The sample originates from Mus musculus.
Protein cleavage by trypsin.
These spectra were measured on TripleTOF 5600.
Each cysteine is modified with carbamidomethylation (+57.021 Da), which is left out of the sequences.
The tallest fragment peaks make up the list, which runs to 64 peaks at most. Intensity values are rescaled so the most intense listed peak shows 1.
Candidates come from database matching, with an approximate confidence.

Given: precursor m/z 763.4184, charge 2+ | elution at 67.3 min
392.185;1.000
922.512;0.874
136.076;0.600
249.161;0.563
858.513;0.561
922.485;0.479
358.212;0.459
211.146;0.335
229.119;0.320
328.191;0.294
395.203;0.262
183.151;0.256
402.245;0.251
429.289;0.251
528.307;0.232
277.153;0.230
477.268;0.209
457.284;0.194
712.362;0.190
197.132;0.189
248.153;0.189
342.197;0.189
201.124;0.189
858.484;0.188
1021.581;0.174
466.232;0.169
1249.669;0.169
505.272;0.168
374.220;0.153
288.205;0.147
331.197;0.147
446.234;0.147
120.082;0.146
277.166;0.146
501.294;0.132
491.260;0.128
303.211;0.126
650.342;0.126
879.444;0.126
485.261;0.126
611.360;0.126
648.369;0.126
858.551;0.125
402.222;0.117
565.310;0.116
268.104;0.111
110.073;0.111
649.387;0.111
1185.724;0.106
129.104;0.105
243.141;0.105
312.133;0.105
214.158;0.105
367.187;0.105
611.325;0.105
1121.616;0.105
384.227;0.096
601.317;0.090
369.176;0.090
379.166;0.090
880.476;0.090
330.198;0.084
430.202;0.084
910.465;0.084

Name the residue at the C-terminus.
Lysine, written K.

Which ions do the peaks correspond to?
b3: 392.185
y8: 922.512
imm. Y: 136.076
a2: 249.161
y8-CH4SO: 858.513
int PLF: 358.212
int DLV: 328.191
y3: 395.203
b2: 277.153
int VPLF: 457.284
y6: 712.362
y9: 1021.581
y4: 466.232
y11: 1249.669
b4: 505.272
y3-CH4SO: 331.197
imm. F: 120.082
y5: 565.310
y1-H2O: 129.104

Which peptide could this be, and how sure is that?
YIDLVPLFVAM[Oxidation]TK
Chance of being right: 0.99

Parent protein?
WD repeat-containing protein 35 (Wdr35, Q8BND3), residues 426 to 438.

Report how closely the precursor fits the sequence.
Expected m/z 763.4204; deviation -2.6 ppm.